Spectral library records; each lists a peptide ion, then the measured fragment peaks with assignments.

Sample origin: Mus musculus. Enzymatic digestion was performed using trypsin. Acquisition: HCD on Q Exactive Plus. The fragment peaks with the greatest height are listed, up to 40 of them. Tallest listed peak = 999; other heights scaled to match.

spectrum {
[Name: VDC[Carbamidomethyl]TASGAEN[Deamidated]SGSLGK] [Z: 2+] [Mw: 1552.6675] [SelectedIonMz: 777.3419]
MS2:
110.071 : 188
129.102 : 279 [y1-H2O]
130.086 : 112 [y1-NH3]
133.043 : 302 [immonium C(cam)]
136.075 : 87
147.112 : 139 [y1]
171.076 : 149
175.118 : 128
204.134 : 201 [y2]
215.102 : 169 [b2]
234.090 : 83 [int(C[Carbamidomethyl]T-CO)]
244.075 : 82 [int(C[Carbamidomethyl]T-H2O)]
262.085 : 96 [int(C[Carbamidomethyl]T)]
276.065 : 102 [int(DC[Carbamidomethyl])]
284.124 : 97
294.147 : 117
296.196 : 132
315.110 : 106
317.216 : 125 [y3]
359.101 : 115
363.185 : 155
367.163 : 120
375.131 : 233 [b3]
385.171 : 146
430.139 : 169
448.145 : 94 [int(DC[Carbamidomethyl]TA)]
461.270 : 114 [y5]
463.258 : 93
548.303 : 248 [y6]
663.323 : 273 [y7]
745.373 : 194
760.370 : 109
792.375 : 206 [y8]
803.378 : 102
863.408 : 175 [y9]
920.429 : 553 [y10]
989.449 : 94 [y11-H2O]
1007.460 : 999 [y11]
1078.499 : 576 [y12]
1179.548 : 367 [y13]
}
Conf.: 99%

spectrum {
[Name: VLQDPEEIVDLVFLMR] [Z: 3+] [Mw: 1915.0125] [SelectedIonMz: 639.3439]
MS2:
136.076 : 162
159.091 : 92
173.128 : 86
175.119 : 272 [y1]
185.164 : 254 [a2]
187.107 : 87 [int(VD-CO)]
201.123 : 161 [int(DL-CO)]
213.160 : 159 [b2]
215.102 : 88 [int(VD)]
227.102 : 124 [int(PE)]
229.119 : 116 [int(DL)]
229.154 : 614
233.164 : 89
244.092 : 86 [int(QD)]
251.150 : 88
279.134 : 341
306.159 : 154 [y2]
328.185 : 94 [int(IVD)]
356.145 : 245 [int(PEE)]
398.217 : 135
419.243 : 241 [y3]
456.244 : 124 [b4]
469.228 : 144 [int(PEEI)]
471.170 : 114 [int(DPEE)]
545.289 : 93
566.312 : 999 [y4]
568.304 : 159
584.254 : 113
665.382 : 643 [y5]
682.336 : 113 [b6]
683.325 : 287 [int(PEEIVD)]
712.317 : 105
735.438 : 77
778.465 : 346 [y6]
811.382 : 521 [b7]
893.489 : 883 [y7]
924.465 : 254 [b8]
992.561 : 307 [y8]
1048.504 : 83
1138.563 : 112 [b10]
}
Conf.: 99%

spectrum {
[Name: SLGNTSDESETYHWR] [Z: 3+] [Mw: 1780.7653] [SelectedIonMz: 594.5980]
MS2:
129.102 : 468
131.118 : 159
136.076 : 293 [immonium Y]
147.112 : 155
173.128 : 782 [a2]
175.119 : 385 [y1]
187.071 : 109
199.180 : 121
201.123 : 192 [b2]
223.107 : 213
225.123 : 103
242.149 : 291
246.156 : 456
361.199 : 121 [y2]
498.260 : 115 [y3]
501.310 : 102
579.326 : 108
626.361 : 770
627.363 : 999
632.297 : 122
644.335 : 267
659.374 : 136
661.311 : 118 [y4]
687.380 : 306
723.383 : 108
762.370 : 148 [y5]
815.437 : 218
817.422 : 127
818.403 : 169
827.456 : 137
834.399 : 170
844.377 : 181
849.391 : 100
888.454 : 194
892.402 : 121
938.471 : 107
942.512 : 110
946.476 : 463
947.477 : 506
978.438 : 152 [y7]
}
Conf.: 99%